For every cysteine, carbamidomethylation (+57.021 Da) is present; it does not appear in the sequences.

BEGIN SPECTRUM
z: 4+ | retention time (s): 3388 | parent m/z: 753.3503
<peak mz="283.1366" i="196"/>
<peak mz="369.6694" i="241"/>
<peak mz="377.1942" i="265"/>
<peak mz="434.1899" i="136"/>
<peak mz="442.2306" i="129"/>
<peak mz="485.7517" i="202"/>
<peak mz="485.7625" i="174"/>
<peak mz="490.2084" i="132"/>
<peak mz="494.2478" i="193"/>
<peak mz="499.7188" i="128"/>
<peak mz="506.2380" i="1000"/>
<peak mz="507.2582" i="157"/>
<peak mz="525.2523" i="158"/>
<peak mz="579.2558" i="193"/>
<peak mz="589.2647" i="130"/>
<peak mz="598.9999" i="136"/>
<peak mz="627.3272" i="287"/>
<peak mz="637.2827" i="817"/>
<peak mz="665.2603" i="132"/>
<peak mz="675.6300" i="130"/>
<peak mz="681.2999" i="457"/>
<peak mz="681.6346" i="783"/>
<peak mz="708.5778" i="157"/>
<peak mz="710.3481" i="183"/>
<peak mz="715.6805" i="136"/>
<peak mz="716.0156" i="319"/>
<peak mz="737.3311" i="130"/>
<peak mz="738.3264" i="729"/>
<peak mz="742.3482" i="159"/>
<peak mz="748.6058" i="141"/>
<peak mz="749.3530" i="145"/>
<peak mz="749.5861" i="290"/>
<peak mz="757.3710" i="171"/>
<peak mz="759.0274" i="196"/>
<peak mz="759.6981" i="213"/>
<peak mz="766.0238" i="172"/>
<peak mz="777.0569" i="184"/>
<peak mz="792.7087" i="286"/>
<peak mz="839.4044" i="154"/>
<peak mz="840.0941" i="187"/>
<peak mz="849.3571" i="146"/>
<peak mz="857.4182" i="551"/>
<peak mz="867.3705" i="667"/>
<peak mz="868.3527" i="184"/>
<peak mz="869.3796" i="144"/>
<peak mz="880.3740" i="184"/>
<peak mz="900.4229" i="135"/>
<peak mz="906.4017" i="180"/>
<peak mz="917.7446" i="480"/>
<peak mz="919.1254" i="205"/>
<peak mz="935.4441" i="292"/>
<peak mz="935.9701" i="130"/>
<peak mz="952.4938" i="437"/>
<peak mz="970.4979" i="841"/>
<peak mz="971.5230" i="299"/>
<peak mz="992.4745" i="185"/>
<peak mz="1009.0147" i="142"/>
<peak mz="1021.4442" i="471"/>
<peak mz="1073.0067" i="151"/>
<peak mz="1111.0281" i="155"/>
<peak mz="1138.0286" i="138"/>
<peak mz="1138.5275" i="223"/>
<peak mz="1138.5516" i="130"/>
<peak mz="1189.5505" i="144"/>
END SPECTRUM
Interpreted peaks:
ion	m/z
y3 +AMR	377.1942
y4 +E	506.2380
y5 +M	637.2827
y6 +T	738.3264
y6^2	369.6694
y7 +E	867.3705
y7^2	434.1899
y14^2	880.3740
y17^2 +PGQ	1021.4442
y17^3	681.2999
y7-H2O	849.3571
b8-NH3	839.4044
b9-NH3	952.4938
y17^3 13C	681.6346
Leading candidate: FLSNGHVTIPGQQDKDMFQETMEAMR (prob. 0.90)
Matched intensity: 39% | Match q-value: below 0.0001 | Order not fixed by the main ion series: F1-I9, P10-Q12, Q13-Q19, A24-R26

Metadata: The study covers Homo sapiens and Sus scrofa domesticus. Enzyme: trypsin. The mass spectrometer used for acquisition was Bruker Daltonics timsTOF series.